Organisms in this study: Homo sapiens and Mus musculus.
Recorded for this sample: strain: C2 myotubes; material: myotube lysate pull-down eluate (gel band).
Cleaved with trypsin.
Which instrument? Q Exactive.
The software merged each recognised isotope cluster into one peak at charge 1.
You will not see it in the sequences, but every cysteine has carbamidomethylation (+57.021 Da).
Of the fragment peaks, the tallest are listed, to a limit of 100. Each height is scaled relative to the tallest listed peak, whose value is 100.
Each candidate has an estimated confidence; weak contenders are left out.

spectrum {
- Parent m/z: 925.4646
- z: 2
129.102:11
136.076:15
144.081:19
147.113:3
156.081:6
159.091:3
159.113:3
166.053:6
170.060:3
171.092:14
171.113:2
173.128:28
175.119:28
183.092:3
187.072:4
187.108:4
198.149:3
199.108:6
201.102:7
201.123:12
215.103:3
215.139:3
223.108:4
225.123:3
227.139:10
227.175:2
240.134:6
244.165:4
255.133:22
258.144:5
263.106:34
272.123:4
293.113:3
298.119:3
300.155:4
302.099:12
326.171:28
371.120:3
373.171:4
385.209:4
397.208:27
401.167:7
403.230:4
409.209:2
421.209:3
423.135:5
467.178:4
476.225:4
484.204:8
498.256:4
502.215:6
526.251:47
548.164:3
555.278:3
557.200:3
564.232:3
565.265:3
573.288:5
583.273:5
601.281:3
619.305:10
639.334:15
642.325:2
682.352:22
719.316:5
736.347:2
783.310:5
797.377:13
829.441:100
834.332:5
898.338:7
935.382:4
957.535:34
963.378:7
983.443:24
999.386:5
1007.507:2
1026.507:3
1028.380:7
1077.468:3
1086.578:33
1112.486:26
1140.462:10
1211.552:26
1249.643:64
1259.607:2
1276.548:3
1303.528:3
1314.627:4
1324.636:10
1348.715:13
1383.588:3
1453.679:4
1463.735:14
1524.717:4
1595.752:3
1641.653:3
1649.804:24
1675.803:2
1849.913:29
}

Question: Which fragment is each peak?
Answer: 829.44 y(7) | 1249.64 y(10) | 957.54 y(8) | 1086.58 y(9) | 1849.91 precursor | 173.13 a(2) | 175.12 y(1) | 1649.80 y(14) | 136.08 imm. Y | 1463.74 y(12) | 1348.72 y(11) | 302.10 internal-GED | 201.12 b(2) | 619.31 y(5) | 484.20 b(5)-H2O | 401.17 internal-GEDV | 502.22 b(5) | 240.13 b(3)-H2O | 583.27 b(6)-H2O | 573.29 a(6) | 258.14 b(3) | 403.23 y(3) | 300.16 internal-IGE | 601.28 b(6) | 421.21 internal-YEK | 1675.80 b(15)

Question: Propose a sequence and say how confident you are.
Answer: SIGEDVYEKPISELDR - 0.99